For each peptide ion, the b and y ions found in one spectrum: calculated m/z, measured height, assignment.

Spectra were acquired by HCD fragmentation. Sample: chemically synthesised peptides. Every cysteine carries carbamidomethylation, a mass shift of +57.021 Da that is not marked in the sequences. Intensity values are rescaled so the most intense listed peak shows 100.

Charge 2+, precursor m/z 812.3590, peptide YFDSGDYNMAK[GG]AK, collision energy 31
* mz=147.11 int=13 y1
* mz=218.15 int=32 y2
* mz=311.14 int=50 b2
* mz=426.17 int=43 b3
* mz=460.29 int=57 y3
* mz=513.20 int=5 b4
* mz=531.32 int=51 y4
* mz=556.26 int=3 y9++
* mz=570.22 int=2 b5
* mz=599.78 int=8 y10++
* mz=657.29 int=8 y11++
* mz=662.37 int=33 y5
* mz=685.25 int=9 b6
* mz=730.83 int=10 y12++
* mz=776.41 int=53 y6
* mz=848.31 int=2 b7
* mz=939.47 int=52 y7
* mz=1054.50 int=29 y8
* mz=1111.52 int=57 y9
* mz=1198.55 int=58 y10
* mz=1313.58 int=100 y11
* mz=1406.57 int=2 b11
* mz=1460.65 int=8 y12

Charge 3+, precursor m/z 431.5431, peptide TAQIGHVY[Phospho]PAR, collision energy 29
* mz=172.11 int=3 y3++
* mz=173.09 int=50 b2
* mz=175.12 int=23 y1
* mz=246.16 int=2 y2
* mz=301.15 int=7 b3
* mz=343.16 int=8 y5++
* mz=343.21 int=42 y3
* mz=411.69 int=74 y6++
* mz=440.20 int=100 y7++
* mz=496.74 int=81 y8++
* mz=560.77 int=10 y9++
* mz=586.24 int=64 y4
* mz=596.29 int=60 y10++
* mz=685.31 int=90 y5
* mz=822.37 int=16 y6
* mz=879.39 int=48 y7
* mz=992.47 int=7 y8

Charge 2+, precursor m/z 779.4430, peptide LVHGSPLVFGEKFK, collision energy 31
* mz=147.11 int=5 y1
* mz=294.18 int=8 y2
* mz=350.22 int=30 b3
* mz=407.24 int=5 b4
* mz=422.28 int=6 y3
* mz=494.27 int=15 b5
* mz=591.32 int=6 b6
* mz=604.84 int=1 y11++
* mz=608.34 int=7 y5
* mz=673.37 int=100 y12++
* mz=704.41 int=2 b7
* mz=706.39 int=3 b13++
* mz=722.90 int=10 y13++
* mz=755.41 int=11 y6
* mz=803.48 int=8 b8
* mz=854.48 int=4 y7
* mz=950.55 int=2 b9
* mz=1064.61 int=35 y9
* mz=1136.61 int=6 b11
* mz=1151.65 int=13 y10
* mz=1208.67 int=33 y11
* mz=1264.70 int=1 b12
* mz=1345.73 int=5 y12